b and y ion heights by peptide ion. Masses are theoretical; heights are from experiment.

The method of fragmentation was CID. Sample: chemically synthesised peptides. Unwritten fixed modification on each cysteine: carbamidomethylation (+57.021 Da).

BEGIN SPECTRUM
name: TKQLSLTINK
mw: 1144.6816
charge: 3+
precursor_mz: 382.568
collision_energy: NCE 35
|| MZ || Abund || Annotation ||
|| 147.113 || 4 || y1 ||
|| 187.624 || 4 || y3++ ||
|| 230.150 || 6 || b2 ||
|| 236.150 || 2 || b4++ ||
|| 238.147 || 24 || y4++ ||
|| 261.156 || 8 || y2 ||
|| 279.666 || 45 || b5++ ||
|| 294.689 || 24 || y5++ ||
|| 336.208 || 29 || b6++ ||
|| 338.205 || 11 || y6++ ||
|| 358.208 || 7 || b3 ||
|| 374.240 || 39 || y3 ||
|| 394.747 || 2 || y7++ ||
|| 443.274 || 4 || b8++ ||
|| 458.777 || 6 || y8++ ||
|| 471.293 || 12 || b4 ||
|| 475.287 || 100 || y4 ||
|| 500.295 || 6 || b9++ ||
|| 522.824 || 4 || y9++ ||
|| 558.325 || 22 || b5 ||
|| 588.372 || 43 || y5 ||
|| 671.409 || 10 || b6 ||
|| 675.404 || 6 || y6 ||
END SPECTRUM

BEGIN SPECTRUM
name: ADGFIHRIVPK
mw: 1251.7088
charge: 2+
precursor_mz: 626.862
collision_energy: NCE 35
|| MZ || Abund || Annotation ||
|| 244.093 || 29 || b3 ||
|| 343.234 || 4 || y3 ||
|| 391.161 || 2 || b4 ||
|| 399.206 || 3 || b7++ ||
|| 431.785 || 2 || y7++ ||
|| 456.318 || 10 || y4 ||
|| 504.245 || 2 || b5 ||
|| 505.319 || 13 || y8++ ||
|| 533.830 || 100 || y9++ ||
|| 553.809 || 4 || b10++ ||
|| 591.343 || 3 || y10++ ||
|| 612.419 || 7 || y5 ||
|| 641.304 || 3 || b6 ||
|| 749.478 || 13 || y6 ||
|| 797.405 || 3 || b7 ||
|| 862.562 || 4 || y7 ||
|| 910.489 || 9 || b8 ||
|| 1009.558 || 97 || b9 ||
|| 1106.611 || 2 || b10 ||
END SPECTRUM

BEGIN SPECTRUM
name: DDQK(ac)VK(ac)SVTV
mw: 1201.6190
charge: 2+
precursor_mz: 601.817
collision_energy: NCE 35
|| MZ || Abund || Annotation ||
|| 219.134 || 37 || y2 ||
|| 288.174 || 5 || y5++ ||
|| 318.202 || 3 || y3 ||
|| 359.120 || 1 || b3 ||
|| 405.234 || 52 || y4 ||
|| 492.753 || 5 || b8++ ||
|| 529.225 || 16 || b4 ||
|| 543.277 || 61 || b9++ ||
|| 575.340 || 67 || y5 ||
|| 628.294 || 54 || b5 ||
|| 674.408 || 8 || y6 ||
|| 798.399 || 100 || b6 ||
|| 844.514 || 2 || y7 ||
|| 885.431 || 5 || b7 ||
|| 984.500 || 40 || b8 ||
|| 1085.547 || 2 || b9 ||
END SPECTRUM

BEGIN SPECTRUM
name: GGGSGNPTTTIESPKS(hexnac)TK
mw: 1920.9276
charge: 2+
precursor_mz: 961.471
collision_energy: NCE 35
|| MZ || Abund || Annotation ||
|| 316.125 || 1 || b5 ||
|| 430.168 || 8 || b6 ||
|| 527.221 || 2 || b7 ||
|| 538.272 || 5 || y3 ||
|| 597.317 || 2 || y9++ ||
|| 628.269 || 9 || b8 ||
|| 647.840 || 45 || y10++ ||
|| 692.839 || 6 || b15++ ||
|| 729.316 || 12 || b9 ||
|| 746.891 || 6 || y12++ ||
|| 763.420 || 20 || y5 ||
|| 803.912 || 38 || y13++ ||
|| 830.364 || 15 || b10 ||
|| 832.423 || 8 || y14++ ||
|| 837.894 || 8 || b16++ ||
|| 850.452 || 100 || y6 ||
|| 875.939 || 4 || y15++ ||
|| 888.418 || 4 || b17++ ||
|| 904.450 || 22 || y16++ ||
|| 932.960 || 4 || y17++ ||
|| 943.448 || 51 || b11 ||
|| 979.494 || 17 || y7 ||
|| 1072.491 || 40 || b12 ||
|| 1092.578 || 25 || y8 ||
|| 1159.523 || 20 || b13 ||
|| 1193.626 || 18 || y9 ||
|| 1256.575 || 6 || b14 ||
|| 1294.674 || 10 || y10 ||
|| 1384.670 || 14 || b15 ||
|| 1395.721 || 2 || y11 ||
|| 1492.774 || 35 || y12 ||
END SPECTRUM

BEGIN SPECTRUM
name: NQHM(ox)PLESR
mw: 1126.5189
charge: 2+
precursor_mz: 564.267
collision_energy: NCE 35
|| MZ || Abund || Annotation ||
|| 175.119 || 2 || y1 ||
|| 243.109 || 8 || b2 ||
|| 262.151 || 36 || y2 ||
|| 301.169 || 1 || y5++ ||
|| 374.687 || 2 || y6++ ||
|| 380.168 || 11 || b3 ||
|| 391.194 || 6 || y3 ||
|| 433.695 || 12 || b7++ ||
|| 443.216 || 100 || y7++ ||
|| 477.211 || 5 || b8++ ||
|| 504.278 || 5 || y4 ||
|| 507.245 || 6 || y8++ ||
|| 527.203 || 37 || b4 ||
|| 601.330 || 63 || y5 ||
|| 624.256 || 8 || b5 ||
|| 737.340 || 10 || b6 ||
|| 748.366 || 29 || y6 ||
|| 866.383 || 22 || b7 ||
|| 885.425 || 39 || y7 ||
|| 953.415 || 4 || b8 ||
END SPECTRUM

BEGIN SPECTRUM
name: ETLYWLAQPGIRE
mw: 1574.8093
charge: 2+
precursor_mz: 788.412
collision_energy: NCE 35
|| MZ || Abund || Annotation ||
|| 304.162 || 7 || y2 ||
|| 344.182 || 1 || b3 ||
|| 417.246 || 2 || y3 ||
|| 507.245 || 3 || b4 ||
|| 571.320 || 100 || y5 ||
|| 616.825 || 3 || y10++ ||
|| 673.367 || 6 || y11++ ||
|| 693.324 || 6 || b5 ||
|| 699.378 || 25 || y6 ||
|| 714.885 || 8 || b12++ ||
|| 723.891 || 4 || y12++ ||
|| 770.416 || 38 || y7 ||
|| 806.408 || 6 || b6 ||
|| 877.445 || 14 || b7 ||
|| 883.500 || 11 || y8 ||
|| 1005.504 || 46 || b8 ||
|| 1069.579 || 12 || y9 ||
|| 1232.642 || 2 || y10 ||
|| 1272.662 || 9 || b11 ||
END SPECTRUM

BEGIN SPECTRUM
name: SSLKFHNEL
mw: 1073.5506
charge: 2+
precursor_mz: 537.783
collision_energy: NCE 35
|| MZ || Abund || Annotation ||
|| 175.071 || 2 || b2 ||
|| 261.145 || 1 || y2 ||
|| 375.187 || 6 || y3 ||
|| 394.208 || 2 || y6++ ||
|| 407.714 || 18 || b7++ ||
|| 416.250 || 3 || b4 ||
|| 450.751 || 15 || y7++ ||
|| 472.235 || 100 || b8++ ||
|| 494.267 || 6 || y8++ ||
|| 512.246 || 5 || y4 ||
|| 563.319 || 4 || b5 ||
|| 659.315 || 13 || y5 ||
|| 700.378 || 20 || b6 ||
|| 787.410 || 10 || y6 ||
|| 814.421 || 9 || b7 ||
|| 900.494 || 4 || y7 ||
END SPECTRUM